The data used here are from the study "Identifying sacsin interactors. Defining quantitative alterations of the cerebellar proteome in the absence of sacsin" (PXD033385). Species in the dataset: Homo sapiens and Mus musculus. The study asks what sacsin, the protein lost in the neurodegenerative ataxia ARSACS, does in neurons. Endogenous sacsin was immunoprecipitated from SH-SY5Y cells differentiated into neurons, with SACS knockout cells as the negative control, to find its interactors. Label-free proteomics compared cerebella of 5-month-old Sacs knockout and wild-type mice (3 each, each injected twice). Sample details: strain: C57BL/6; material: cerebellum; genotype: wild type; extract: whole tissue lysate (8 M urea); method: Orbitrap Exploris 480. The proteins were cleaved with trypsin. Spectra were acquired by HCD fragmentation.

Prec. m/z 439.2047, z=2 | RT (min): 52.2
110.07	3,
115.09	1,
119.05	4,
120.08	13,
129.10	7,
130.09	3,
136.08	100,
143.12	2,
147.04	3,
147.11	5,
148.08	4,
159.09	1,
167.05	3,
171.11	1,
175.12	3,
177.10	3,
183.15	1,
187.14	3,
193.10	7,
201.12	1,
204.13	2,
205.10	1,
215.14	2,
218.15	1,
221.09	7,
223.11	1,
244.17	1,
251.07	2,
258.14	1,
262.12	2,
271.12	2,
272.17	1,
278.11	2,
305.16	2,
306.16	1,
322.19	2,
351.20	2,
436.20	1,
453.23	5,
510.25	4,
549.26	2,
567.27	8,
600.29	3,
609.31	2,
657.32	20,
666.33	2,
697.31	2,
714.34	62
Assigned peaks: 322.19 [y2], 453.23 [y3], 600.29 [y4], 657.32 [y5], 714.34 [y6], 221.09 [b2], 278.11 [b3], 148.08 [y1-H2O], 305.16 [y2-NH3], 436.20 [y3-NH3], 697.31 [y6-NH3], 193.10 [a2], 177.10 [internal GF-CO], 205.10 [internal GF], 262.12 [internal GGF], 120.08 [F immonium], 136.08 [Y immonium]
Top candidate: YGGFMRF, 99%
Modifications: none; Molecular formula: C42H56N10O9S; Monoisotopic mass: 876.3952 Da; Precursor error: -0.5 ppm; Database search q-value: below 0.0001; Stretches of unproven order: R6-F7